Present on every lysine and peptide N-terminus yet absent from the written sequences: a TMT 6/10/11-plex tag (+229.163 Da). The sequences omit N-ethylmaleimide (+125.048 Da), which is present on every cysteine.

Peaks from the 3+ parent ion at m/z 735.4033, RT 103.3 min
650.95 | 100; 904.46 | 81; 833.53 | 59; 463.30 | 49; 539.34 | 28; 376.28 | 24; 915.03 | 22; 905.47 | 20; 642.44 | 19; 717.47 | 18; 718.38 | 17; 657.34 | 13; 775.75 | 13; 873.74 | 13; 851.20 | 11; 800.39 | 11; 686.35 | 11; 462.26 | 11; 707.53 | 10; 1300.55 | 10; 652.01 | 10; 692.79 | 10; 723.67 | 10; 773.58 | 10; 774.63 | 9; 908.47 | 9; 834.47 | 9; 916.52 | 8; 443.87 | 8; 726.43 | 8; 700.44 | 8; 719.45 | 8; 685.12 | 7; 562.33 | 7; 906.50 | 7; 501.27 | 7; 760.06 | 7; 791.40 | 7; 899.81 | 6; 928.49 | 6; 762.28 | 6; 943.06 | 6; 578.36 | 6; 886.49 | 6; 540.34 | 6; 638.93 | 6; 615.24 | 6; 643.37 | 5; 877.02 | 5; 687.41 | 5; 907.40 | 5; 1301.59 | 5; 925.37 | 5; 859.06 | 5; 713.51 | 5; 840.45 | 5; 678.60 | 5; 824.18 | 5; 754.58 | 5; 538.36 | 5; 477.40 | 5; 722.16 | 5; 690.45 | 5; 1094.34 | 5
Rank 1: SIEMTIPQFQNFYK 99%
Mods: only the fixed ones | Chemical formula: C97[13C]8H160N20[15N]2O27S | Precursor error: +5.8 ppm | Backbone bonds with an ion: 10 of 13 | Source protein: COMM domain-containing protein 6 (Commd6, Q3V4B5) | Protein positions: 62-75 | Measured neutral mass: 2203.188 Da
Peak assignments: y8++ (650.95); b6 (904.46); b12++ (833.53); y2 (539.34); y1 (376.28); b13++ (915.03); b6 13C (905.47); y4 (800.39); y3 (686.35); y9++ (707.53); y8 (1300.55); b7++ (501.27); b11++ (760.06); b5 (791.40); y5 (928.49); b6-H2O (886.49); y2 13C (540.34); b9++ (638.93); y3 13C (687.41); y8 13C (1301.59); y6++ (538.36); b4 (690.45)

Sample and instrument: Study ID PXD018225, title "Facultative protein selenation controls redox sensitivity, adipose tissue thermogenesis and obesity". Organism(s): Mus musculus. enzyme=trypsin. Recorded with CID fragmentation (instrument: LTQ Orbitrap Velos). Fragment masses are of low resolution, good to about 0.5 m/z.